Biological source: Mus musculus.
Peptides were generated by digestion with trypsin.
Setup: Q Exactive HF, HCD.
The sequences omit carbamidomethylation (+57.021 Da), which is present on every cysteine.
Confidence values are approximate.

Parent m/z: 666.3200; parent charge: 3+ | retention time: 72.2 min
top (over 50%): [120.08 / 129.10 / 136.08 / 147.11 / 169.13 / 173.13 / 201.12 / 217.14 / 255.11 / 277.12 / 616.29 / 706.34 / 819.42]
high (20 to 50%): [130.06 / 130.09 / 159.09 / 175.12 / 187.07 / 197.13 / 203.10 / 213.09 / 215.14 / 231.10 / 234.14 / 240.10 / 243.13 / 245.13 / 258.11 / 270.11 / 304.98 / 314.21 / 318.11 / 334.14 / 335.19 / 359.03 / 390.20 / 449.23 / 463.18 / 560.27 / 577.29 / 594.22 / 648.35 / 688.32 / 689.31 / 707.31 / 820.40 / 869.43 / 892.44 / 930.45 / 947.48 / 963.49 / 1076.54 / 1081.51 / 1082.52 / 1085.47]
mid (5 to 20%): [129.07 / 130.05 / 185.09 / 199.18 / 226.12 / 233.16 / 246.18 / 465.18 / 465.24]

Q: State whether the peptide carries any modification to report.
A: No, none to report.

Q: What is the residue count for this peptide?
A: The peptide has 17 residues.

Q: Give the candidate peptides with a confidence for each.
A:
1. IMGEFEITEQLEQNTSK | very strong, 99%

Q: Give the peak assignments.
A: 706.34 (y6); 120.08 (imm F); 217.14 (a2); 147.11 (y1); 129.10 (y1-H2O); 819.42 (y7); 577.29 (y5); 707.31 (b6); 130.09 (y1-NH3); 449.23 (y4); 560.27 (y5-NH3); 234.14 (y2); 334.14 (GEF internal); 335.19 (y3); 318.11 (MGE internal); 463.18 (GEFE internal); 930.45 (y8-NH3); 245.13 (b2); 688.32 (y6-H2O); 689.31 (y6-NH3); 390.20 (FEI internal); 947.48 (y8); 465.18 (MGEF internal)